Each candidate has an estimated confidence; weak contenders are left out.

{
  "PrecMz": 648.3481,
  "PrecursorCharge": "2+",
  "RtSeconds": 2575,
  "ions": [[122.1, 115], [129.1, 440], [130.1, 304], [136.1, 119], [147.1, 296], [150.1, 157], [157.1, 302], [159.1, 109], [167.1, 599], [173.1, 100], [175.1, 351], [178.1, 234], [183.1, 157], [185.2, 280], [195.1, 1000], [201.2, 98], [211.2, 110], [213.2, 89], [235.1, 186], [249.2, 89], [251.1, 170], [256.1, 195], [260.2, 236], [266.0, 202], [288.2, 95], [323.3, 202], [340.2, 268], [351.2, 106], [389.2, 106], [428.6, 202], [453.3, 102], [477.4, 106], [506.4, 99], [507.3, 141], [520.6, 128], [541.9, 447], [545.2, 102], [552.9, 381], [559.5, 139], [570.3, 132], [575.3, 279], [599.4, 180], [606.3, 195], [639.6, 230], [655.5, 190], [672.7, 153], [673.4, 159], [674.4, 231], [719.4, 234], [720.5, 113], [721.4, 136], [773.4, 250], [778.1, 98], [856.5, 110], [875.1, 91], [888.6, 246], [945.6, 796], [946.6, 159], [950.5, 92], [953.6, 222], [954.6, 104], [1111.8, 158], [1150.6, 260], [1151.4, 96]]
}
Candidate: GVGHGDVVGVMLR
How sure: confident, 99%
Next best: none in contention
Mods: none
Monoisotopic mass: 1294.6816 Da
Bond coverage: 9 of 12
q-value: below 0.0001
Precursor neutral mass: 1294.682 Da
Residues the ladder does not order: G1-V2, G9-M11
Assignments: 129.1 a2, 157.1 b2, 175.1 y1, 288.2 y2, 323.3 a4, 351.2 b4, 541.9 y10²⁺, 570.3 y11²⁺, 575.3 y5, 639.6 parent-H2O²⁺, 674.4 y6, 721.4 b8, 773.4 y7, 888.6 y8, 945.6 y9, 946.6 y9 13C

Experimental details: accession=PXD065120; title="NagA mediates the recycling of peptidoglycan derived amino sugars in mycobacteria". The sample was obtained from Mycolicibacterium smegmatis. Experimental condition: material: whole cells; medium: Middlebrook 7H9; time: mid-exponential phase (OD600 0.8); genotype: wild type. Digest: trypsin. Mass spectrometer: Orbitrap Fusion. Fragment m/z values are accurate only to about 0.5.